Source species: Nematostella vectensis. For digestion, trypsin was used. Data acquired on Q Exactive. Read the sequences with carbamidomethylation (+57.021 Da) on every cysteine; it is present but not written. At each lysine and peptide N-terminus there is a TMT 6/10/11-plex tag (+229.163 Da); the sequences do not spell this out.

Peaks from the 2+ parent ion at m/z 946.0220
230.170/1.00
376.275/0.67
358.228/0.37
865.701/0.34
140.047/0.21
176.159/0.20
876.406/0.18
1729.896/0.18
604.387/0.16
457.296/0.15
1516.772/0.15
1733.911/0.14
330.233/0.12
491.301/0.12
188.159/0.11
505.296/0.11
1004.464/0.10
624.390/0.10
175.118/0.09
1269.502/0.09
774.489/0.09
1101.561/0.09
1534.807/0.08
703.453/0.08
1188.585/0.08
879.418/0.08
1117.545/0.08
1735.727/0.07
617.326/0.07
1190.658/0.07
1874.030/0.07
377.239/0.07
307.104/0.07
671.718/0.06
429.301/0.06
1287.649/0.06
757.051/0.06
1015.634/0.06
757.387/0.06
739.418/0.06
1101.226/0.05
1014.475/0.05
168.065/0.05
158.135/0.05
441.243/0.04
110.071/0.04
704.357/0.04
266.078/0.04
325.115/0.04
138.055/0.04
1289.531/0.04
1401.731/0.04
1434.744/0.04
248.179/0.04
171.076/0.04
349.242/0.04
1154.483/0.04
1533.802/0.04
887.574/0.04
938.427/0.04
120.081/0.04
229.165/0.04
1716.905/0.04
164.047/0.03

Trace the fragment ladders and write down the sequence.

Precursor m/z 946.0220, charge 2+, neutral mass 1890.029 Da.

y fragments, read from the C-terminus, starting with one water and one proton (19.018):
y1 376.275: +357.257 = K(+229.16)
y2 491.301: +115.026 = D
y3 604.387: +113.086 = L/I
y4 703.453: +99.066 = V
y5 774.489: +71.036 = A
y6 887.574: +113.085 = L/I
y7 1015.634: +128.060 = Q
y 1434.744: +419.110 = unidentified residues
y 1533.802: +99.058 = V
The whole peptide (MH+) lies 357.23 above the last y ion, matching Q with the terminal +229.16

b series | from N-terminus | start H+ (1.007):
b1 358.228: +357.221 = Q with the terminal +229.16
b2 457.296: +99.068 = V
b3 617.326: +160.030 = C(+57.02)
b4 704.357: +87.031 = S
b6 876.406: +172.049 = a gap, perhaps D + G
b7 1004.464: +128.058 = Q
b8 1117.545: +113.081 = L/I
b9 1188.585: +71.040 = A
b10 1287.649: +99.064 = V
(MH+ - H2O) less the final b ion: 585.38 = unidentified residues

Sequence with mass gaps: QVCS[172.049 Da]QLAVLDK. Any L could be I.

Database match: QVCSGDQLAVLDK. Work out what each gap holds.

GD weighs 172.048, for the gap of 172.049.
Peptide mass: 1890.029 Da (calculated).

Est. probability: 99%
Matched peaks: 230.170 tag ion, 376.275 y1, 358.228 b1, 876.406 b6, 604.387 y3, 457.296 b2, 1516.772 y12-NH3, 330.233 a1, 491.301 y2, 1004.464 b7, 774.489 y5, 703.453 y4, 1188.585 b9, 1117.545 b8, 617.326 b3, 429.301 a2, 1287.649 b10, 1015.634 y7, 704.357 b4, 1434.744 y11, 1533.802 y12, 887.574 y6